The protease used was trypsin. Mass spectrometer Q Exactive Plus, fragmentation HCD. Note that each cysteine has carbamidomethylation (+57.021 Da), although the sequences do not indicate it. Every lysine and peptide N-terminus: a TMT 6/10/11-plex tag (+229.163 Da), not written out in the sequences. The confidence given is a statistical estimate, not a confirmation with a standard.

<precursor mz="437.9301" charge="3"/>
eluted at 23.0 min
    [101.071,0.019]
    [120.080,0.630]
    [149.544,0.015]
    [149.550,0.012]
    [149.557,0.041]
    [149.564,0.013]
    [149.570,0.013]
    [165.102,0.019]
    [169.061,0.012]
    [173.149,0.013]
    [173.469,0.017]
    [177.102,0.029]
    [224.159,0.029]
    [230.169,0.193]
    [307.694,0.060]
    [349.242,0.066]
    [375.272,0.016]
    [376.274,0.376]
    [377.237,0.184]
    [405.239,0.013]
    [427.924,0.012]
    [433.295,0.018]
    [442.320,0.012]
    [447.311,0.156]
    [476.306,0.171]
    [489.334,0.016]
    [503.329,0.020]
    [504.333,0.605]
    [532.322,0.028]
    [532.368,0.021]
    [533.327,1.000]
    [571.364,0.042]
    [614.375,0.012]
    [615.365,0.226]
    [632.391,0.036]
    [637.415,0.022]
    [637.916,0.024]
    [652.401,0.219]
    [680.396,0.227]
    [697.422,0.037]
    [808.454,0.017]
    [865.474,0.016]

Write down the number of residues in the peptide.
It has 8 residues.

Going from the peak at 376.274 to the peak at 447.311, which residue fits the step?
Gap of 71.037 observed, consistent with residue mass 71.037 for alanine (A).

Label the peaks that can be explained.
b3+ 533.327
Imm-F 120.080
y3+ 504.333
y1+ 376.274
b4+ 680.396
y4-NH3+ 615.365
a4+ 652.401
whole tag 230.169
b1+ 377.237
b2+ 476.306
y2+ 447.311
a1+ 349.242
y4+ 632.391
y2++ 224.159
Imm-Q 101.071
b5+ 808.454
b6+ 865.474

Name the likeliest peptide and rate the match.
FVGFQGAK
Assignment confidence: 0.99
Could also be: none

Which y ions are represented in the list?
y1, y2, y3 and y4.